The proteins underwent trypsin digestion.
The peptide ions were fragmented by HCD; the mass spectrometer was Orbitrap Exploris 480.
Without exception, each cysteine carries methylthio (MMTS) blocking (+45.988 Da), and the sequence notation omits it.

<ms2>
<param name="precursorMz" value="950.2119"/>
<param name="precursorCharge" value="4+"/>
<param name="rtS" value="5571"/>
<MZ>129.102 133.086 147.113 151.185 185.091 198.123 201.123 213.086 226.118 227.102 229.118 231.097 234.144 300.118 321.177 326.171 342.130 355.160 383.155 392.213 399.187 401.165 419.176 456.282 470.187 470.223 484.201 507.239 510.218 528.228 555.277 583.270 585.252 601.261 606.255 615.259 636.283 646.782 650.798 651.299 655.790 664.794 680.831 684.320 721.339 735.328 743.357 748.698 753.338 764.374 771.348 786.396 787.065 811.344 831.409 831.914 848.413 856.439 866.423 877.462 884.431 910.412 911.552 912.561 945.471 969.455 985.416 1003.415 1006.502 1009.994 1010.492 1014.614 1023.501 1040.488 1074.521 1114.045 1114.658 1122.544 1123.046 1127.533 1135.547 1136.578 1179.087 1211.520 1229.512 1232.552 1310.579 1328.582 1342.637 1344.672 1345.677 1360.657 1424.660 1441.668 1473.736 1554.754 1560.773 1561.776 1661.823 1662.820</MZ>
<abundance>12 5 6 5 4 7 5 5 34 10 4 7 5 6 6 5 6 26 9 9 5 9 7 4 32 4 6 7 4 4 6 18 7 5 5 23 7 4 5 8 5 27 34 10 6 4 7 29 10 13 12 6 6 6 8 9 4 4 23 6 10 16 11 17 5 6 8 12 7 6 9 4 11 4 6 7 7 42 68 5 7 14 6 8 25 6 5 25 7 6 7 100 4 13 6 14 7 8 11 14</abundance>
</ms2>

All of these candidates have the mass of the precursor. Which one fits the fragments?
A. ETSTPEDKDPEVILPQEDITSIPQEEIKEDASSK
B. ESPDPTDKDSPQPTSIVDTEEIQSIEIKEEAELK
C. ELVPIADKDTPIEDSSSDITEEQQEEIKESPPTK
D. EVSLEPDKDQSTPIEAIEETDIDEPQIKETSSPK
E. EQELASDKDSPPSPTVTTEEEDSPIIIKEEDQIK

Candidate A, ETSTPEDKDPEVILPQEDITSIPQEEIKEDASSK.

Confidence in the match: 99%
Ion assignments: y_12 at 1360.657 | y_20²⁺ 13C at 1123.046 | y_20²⁺ at 1122.544 | y_12²⁺ at 680.831 | PQ internal at 226.118 | PQED internal at 470.187 | y_20³⁺ at 748.698 | b_12²⁺ at 664.794 | PQE internal at 355.160 | b_11 at 1229.512 | b_12 at 1328.582 | b_11²⁺ at 615.259 | PQEDI internal at 583.270 | b_14 at 1554.754 | y_15 13C at 1662.820 | b_13 at 1441.668 | y_7 at 764.374 | y_1-H2O at 129.102 | b_9 at 1003.415 | y_15 at 1661.823 | PE internal at 227.102 | PQEDIT internal at 684.320 | y_15²⁺ 13C at 831.914 | b_4-H2O at 401.165 | y_4 at 392.213 | y_18²⁺ 13C at 1010.492 | y_15²⁺ at 831.409 | b_9-H2O at 985.416 | y_14 13C at 1561.776 | y_12-H2O at 1342.637 | y_14 at 1560.773 | b_2 at 231.097 | y_5 at 507.239 | PQ-CO internal at 198.123 | PEDKD internal at 585.252 | y_6 at 636.283 | y_9 at 1006.502 | b_4 at 419.176 | y_10 at 1135.547 | y_21²⁺ at 1179.087 | y_18²⁺ at 1009.994 | PQEE internal at 484.201 | y_8 at 877.462 | PED internal at 342.130 | y_3 at 321.177 | y_1 at 147.113 | y_13 at 1473.736 | b_13²⁺ at 721.339 | b_3-H2O at 300.118 | y_21³⁺ at 786.396 | SI internal at 201.123 | b_2-H2O at 213.086 | PEV internal at 326.171 | b_12-H2O at 1310.579 | y_17²⁺ at 945.471 | b_11-H2O²⁺ at 606.255 | y_2 at 234.144 | b_12-H2O²⁺ at 655.790 | PEDK internal at 470.223 | EV internal at 229.118